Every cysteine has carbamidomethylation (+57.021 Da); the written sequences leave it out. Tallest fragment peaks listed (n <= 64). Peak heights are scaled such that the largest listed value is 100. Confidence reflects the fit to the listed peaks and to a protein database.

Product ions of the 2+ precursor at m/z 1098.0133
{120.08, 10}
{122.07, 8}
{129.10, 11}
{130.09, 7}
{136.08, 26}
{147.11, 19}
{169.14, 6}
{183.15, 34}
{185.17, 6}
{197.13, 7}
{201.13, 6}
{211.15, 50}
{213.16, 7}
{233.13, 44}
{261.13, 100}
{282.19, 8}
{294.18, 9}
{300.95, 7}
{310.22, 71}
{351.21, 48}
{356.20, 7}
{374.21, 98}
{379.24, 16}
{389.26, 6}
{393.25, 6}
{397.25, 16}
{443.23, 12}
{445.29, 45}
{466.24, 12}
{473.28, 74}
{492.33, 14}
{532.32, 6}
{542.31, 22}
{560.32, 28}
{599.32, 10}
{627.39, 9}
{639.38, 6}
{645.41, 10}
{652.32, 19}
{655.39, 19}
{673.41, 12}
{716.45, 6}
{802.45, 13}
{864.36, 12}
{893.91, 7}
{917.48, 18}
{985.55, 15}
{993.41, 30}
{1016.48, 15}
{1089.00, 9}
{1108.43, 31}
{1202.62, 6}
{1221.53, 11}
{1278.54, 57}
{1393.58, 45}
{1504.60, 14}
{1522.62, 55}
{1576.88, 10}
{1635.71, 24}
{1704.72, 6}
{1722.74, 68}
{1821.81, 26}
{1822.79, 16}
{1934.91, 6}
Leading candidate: YPIVSIEDGLDEN(-nh3)DWDGFK (confidence 0.75); alternatively anything else (confidence 0.25)
Measured neutral mass: 2194.012 Da
Fragment annotation:
imm(F) 120.08
y1-H2O 129.10
y1-NH3 130.09
imm(Y) 136.08
y1 147.11
int. PI-CO 183.15
int. IV-CO 185.17
int. SI 201.13
int. PI 211.15
int. IV 213.16
a2 233.13
b2 261.13
y2 294.18
int. PIV 310.22
y3 351.21
b3-H2O 356.20
b3 374.21
int. PIVS 397.25
a4 445.29
y4 466.24
b4 473.28
a5 532.32
b5-H2O 542.31
b5 560.32
int. PIVSIE 639.38
a6 645.41
y5 652.32
b6-H2O 655.39
b6 673.41
b7 802.45
y7 864.36
b8 917.48
y8 993.41
y18^2 1016.48
p-H2O^2 1089.00
y9 1108.43
y10 1221.53
y11 1278.54
y12 1393.58
y13-H2O 1504.60
y13 1522.62
y14 1635.71
y15-H2O 1704.72
y15 1722.74
y16 1821.81

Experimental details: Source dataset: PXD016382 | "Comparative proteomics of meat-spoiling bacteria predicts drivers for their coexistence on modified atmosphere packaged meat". Sample details: material: bacterial cells; medium: meat simulation medium; time: exponential growth phase. Enzymatic digestion was performed using trypsin. The peptide ions were fragmented by HCD; the mass spectrometer was Q Exactive HF-X.